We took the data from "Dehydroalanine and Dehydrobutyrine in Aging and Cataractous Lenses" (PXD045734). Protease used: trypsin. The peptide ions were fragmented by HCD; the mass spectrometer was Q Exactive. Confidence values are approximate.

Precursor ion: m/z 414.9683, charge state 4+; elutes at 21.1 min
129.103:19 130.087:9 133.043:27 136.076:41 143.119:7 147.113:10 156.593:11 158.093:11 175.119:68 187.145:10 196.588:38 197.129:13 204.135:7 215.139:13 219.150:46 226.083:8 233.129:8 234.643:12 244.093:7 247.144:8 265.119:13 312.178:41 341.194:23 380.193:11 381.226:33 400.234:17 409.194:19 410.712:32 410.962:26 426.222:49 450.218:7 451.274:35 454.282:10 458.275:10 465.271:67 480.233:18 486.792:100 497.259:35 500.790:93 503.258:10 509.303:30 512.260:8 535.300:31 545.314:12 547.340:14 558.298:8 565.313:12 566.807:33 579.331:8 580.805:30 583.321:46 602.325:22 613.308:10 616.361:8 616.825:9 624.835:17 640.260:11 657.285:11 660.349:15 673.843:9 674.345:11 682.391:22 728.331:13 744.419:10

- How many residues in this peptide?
  14 amino acid residues.

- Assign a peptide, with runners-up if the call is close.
  RLTSFRPAAC[Carbamidomethyl]ANHR
Confidence: 0.99

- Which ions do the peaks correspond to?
  y1 +R	175.119
y2 +H	312.178
y2++	156.593
y3 +N	426.222
y4 +A	497.259
y5 +C[Carbamidomethyl]	657.285
y6 +A	728.331
b4	458.275
b6++ +FR	381.226
b8++ +PA	465.271
b9++ +A	500.790
b10++ +C[Carbamidomethyl]	580.805
y1-NH3	158.093
y3-NH3	409.194
y4-NH3	480.233
y5-NH3	640.260
b6-NH3	744.419
precursor-NH3++++	410.712
immonium C(cam)	133.043
precursor-NH3++++ iso1	410.962

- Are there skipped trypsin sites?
  Cleavage did not occur after R1; the total is 1.